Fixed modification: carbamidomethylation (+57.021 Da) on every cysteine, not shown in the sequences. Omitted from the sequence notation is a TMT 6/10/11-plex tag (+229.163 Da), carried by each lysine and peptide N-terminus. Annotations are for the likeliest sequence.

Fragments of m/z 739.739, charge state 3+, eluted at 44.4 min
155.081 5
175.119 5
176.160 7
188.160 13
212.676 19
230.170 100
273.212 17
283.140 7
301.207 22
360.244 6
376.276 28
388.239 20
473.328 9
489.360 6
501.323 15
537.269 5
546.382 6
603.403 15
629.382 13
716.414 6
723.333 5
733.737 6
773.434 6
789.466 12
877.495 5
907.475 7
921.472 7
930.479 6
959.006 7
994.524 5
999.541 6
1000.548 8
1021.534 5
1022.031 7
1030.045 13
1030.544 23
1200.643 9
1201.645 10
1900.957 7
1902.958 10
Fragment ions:
230.170 → cleaved tag
376.276 → y1
301.207 → b1
388.239 → b2
273.212 → a1
501.323 → b3
603.403 → y4
629.382 → b4
789.466 → y6
1201.645 → y10 13C
473.328 → a3
1200.643 → y10
1000.548 → b8-17 13C
283.140 → internal PGQ
360.244 → a2
489.360 → y2
773.434 → b6
546.382 → y3
733.737 → parent-17^3+
716.414 → b5
999.541 → b8-17
155.081 → internal PG
Proposed peptides:
* ASLQSGSRPGQEGEGGLK with an M+1 precursor: 90%
PTMs: only the fixed ones
Elemental formula: C87[13C]8H160N26[15N]2O32
Cleavages seen: 12 of 17
Species: Mus musculus
Precursor neutral mass: 2216.195 Da (M+1 peak)
Order not fixed by the main ion series: S7-R8, P9-E12, G13-E14

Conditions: The biological material was derived from Mus musculus. Liver lysed in urea/CHAPS buffer, desalted, TMT-10-plex labelled; nano-UPLC (C18, 150 min gradient) on Q Exactive HF; search against mouse UniProt in ProteomeDiscoverer 2.2. Sample details: material: liver. Digested with trypsin. Instrument: Q Exactive HF.